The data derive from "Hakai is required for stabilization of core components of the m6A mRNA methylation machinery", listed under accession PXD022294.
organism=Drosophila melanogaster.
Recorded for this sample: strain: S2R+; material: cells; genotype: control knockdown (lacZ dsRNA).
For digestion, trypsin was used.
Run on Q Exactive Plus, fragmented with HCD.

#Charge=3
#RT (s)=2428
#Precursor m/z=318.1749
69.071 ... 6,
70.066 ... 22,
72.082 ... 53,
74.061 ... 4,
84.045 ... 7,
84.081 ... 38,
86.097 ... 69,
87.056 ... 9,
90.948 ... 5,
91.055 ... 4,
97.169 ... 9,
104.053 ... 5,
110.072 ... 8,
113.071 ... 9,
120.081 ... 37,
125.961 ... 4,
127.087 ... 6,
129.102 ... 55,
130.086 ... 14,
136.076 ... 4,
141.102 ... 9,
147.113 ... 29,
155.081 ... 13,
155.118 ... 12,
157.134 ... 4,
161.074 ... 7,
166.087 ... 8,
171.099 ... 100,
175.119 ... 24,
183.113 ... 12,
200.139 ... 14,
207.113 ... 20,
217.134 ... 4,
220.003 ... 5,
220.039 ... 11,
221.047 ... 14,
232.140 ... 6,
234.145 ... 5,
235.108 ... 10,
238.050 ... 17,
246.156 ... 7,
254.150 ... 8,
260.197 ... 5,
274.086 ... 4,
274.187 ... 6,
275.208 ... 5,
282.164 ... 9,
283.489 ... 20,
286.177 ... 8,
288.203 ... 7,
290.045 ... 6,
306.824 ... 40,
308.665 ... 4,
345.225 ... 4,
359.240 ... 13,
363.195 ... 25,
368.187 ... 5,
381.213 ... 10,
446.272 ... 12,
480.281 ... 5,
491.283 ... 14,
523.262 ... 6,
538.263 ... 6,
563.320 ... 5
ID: NISFSEKK
Certainty: probable
Other contenders: none
Modified residues: none
Mass error: +0.3 ppm
Intensity explained: 35%
Bonds covered: 4 of 7
Measured neutral mass: 951.503 Da
Residues whose order the peaks leave open: N1-I2, S3-F4, S5-E6
Fragment matches: y1++ at 74.061, E-H2O immonium at 84.045, K-NH3 immonium at 84.081, L/I immonium at 86.097, a1 at 87.056, F immonium at 120.081, y1-H2O at 129.102, y1-NH3 at 130.086, y1 at 147.113, a2 at 200.139, y2 at 275.208, y6++ at 363.195, y4 at 491.283